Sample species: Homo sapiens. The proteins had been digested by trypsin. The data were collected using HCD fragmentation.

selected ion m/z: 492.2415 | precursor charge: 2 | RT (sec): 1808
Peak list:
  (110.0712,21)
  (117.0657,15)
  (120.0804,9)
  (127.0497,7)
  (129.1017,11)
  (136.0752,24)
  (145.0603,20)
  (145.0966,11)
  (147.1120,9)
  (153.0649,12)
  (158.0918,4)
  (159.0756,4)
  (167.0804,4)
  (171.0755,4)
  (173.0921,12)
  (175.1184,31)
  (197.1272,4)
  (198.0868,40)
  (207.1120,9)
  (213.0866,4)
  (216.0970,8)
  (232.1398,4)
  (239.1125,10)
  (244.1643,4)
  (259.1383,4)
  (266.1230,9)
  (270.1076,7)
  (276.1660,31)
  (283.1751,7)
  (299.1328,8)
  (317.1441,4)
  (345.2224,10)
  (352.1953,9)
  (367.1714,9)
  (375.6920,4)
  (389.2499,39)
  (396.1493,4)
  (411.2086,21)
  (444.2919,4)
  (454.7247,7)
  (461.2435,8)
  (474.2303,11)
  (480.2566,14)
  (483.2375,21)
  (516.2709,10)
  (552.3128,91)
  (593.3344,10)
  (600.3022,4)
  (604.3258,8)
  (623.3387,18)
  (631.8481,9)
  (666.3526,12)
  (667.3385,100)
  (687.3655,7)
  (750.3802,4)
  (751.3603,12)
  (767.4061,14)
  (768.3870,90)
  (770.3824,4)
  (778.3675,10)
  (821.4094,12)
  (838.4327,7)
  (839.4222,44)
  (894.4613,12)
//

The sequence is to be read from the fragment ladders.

The 2+ precursor at m/z 492.2415 corresponds to a neutral mass of 982.468 Da.

y series, C-terminal end first, starting from the mass of water plus a proton (19.018):
y1 175.1184: +156.1006 = R
y2 276.1660: +101.0476 = T
y3 389.2499: +113.0839 = L/I
y4 552.3128: +163.0629 = Y
y5 667.3385: +115.0257 = tentatively D
y6 768.3870: +101.0485 = T
y7 839.4222: +71.0352 = A
Difference between MH+ and the last y ion: 144.05 = possibly G + S (order not shown)

We read the b series from the N-terminus, starting from a proton (1.007):
b2 145.0603: +144.0530 = possibly G + S (order not shown)
b3 216.0970: +71.0367 = A
b4 317.1441: +101.0471 = T

Result: [144.0530 Da]AT[115.0257 Da]YLTR, incomplete where a mass is shown. Read L as L or I.

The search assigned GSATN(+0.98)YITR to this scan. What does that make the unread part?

144.0530: GS, 144.053 by calculation
115.0257: N(+0.98), 115.027 by calculation
Total: 982.472 Da calculated, 982.468 Da from the precursor.

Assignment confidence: 0.99
Fragment matches: a2+ (117.0657); b2-H2O+ (127.0497); imm. Y (136.0752); b2+ (145.0603); internal-AT-CO (145.0966); y1-NH3+ (158.0918); internal-SA (159.0756); internal-AT (173.0921); y1+ (175.1184); b3-H2O+ (198.0868); b3+ (216.0970); y2-NH3+ (259.1383); y2+ (276.1660); b4-H2O+ (299.1328); b4+ (317.1441); y6-H2O++ (375.6920); y3+ (389.2499); y7-H2O++ (411.2086); y8-H2O++ (454.7247); precursor-H2O++ (483.2375); y4+ (552.3128); y5+ (667.3385); y6-H2O+ (750.3802); y6-NH3+ (751.3603); y6+ (768.3870); y7-H2O+ (821.4094); y7+ (839.4222)